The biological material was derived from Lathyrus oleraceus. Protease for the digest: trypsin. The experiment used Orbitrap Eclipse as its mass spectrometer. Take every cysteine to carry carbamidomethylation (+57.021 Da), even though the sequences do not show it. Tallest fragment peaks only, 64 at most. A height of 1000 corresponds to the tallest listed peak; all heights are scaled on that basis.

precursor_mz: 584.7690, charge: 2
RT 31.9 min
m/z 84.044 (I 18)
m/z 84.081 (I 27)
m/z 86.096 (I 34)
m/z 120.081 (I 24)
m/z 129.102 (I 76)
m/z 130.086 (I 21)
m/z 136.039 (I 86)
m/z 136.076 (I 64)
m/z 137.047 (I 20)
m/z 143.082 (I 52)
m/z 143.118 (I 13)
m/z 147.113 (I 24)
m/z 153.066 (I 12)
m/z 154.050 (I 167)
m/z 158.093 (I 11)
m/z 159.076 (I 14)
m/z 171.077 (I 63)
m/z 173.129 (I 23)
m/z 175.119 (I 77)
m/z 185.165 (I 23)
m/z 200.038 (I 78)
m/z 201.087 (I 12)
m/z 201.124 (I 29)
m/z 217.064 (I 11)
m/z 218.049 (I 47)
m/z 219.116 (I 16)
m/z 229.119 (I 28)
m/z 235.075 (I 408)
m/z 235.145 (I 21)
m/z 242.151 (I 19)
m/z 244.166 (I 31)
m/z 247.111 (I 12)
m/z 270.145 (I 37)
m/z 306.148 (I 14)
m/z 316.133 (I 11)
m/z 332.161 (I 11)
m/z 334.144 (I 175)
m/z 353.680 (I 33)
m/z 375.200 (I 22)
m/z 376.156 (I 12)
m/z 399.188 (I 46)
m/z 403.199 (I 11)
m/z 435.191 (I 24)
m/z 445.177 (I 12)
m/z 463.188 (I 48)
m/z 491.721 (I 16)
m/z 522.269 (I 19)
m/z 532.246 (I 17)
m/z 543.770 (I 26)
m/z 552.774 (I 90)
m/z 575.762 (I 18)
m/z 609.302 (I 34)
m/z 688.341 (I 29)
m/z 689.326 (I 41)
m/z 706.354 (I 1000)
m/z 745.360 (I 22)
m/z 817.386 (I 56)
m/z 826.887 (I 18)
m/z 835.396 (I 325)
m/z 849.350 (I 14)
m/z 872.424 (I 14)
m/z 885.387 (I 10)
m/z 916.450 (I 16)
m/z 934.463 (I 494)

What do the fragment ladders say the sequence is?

For the precursor at m/z 584.7690 in charge state 2+, the neutral mass is 1167.523 Da.

y ladder from the C-terminus, baseline water + proton = 19.018:
y1 175.119: +156.101 = R
y3 375.200: +200.081 = maybe A + E; order not shown
y4 522.269: +147.069 = F
y5 609.302: +87.033 = S
y6 706.354: +97.052 = P
y7 835.396: +129.042 = E
y8 934.463: +99.067 = V
How far from the last y ion to MH+? 234.07 = maybe M(+15.99) + S; order not shown

b ions in order from the N-terminus, measured from a proton (1.007):
b2 235.075: +234.068 = maybe M(+15.99) + S; order not shown
b3 334.144: +99.069 = V
b4 463.188: +129.044 = E

Combined: (234.068 Da)VEPSF(200.081 Da)R. These steps give only the mass of each gap.

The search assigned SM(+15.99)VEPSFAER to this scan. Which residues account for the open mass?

234.068: SM(+15.99), 234.067 by calculation
200.081: AE, 200.080 by calculation
Total: 1167.523 Da calculated, 1167.523 Da from the precursor.

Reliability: 99%
Fragment annotation: imm E-H2O (84.044) | imm F (120.081) | y1-NH3 (158.093) | b2-CH4SO (171.077) | y1 (175.119) | int AE (201.087) | int VE-CO (201.124) | b2-H2O (217.064) | int M(+15.99)V-CO (219.116) | int VE (229.119) | b2 (235.075) | int M(+15.99)V (247.111) | b3-CH4SO (270.145) | a3 (306.148) | b3-H2O (316.133) | int PSF (332.161) | b3 (334.144) | y6++ (353.680) | y3 (375.200) | int M(+15.99)VE (376.156) | b4-CH4SO (399.188) | int PSFA (403.199) | a4 (435.191) | b4-H2O (445.177) | b4 (463.188) | y4 (522.269) | y9-H2O++ (532.246) | prec-CH4SO++ (552.774) | prec-H2O++ (575.762) | y5 (609.302) | y6-H2O (688.341) | y6-NH3 (689.326) | y6 (706.354) | y7-H2O (817.386) | y7 (835.396) | y8-H2O (916.450) | y8 (934.463)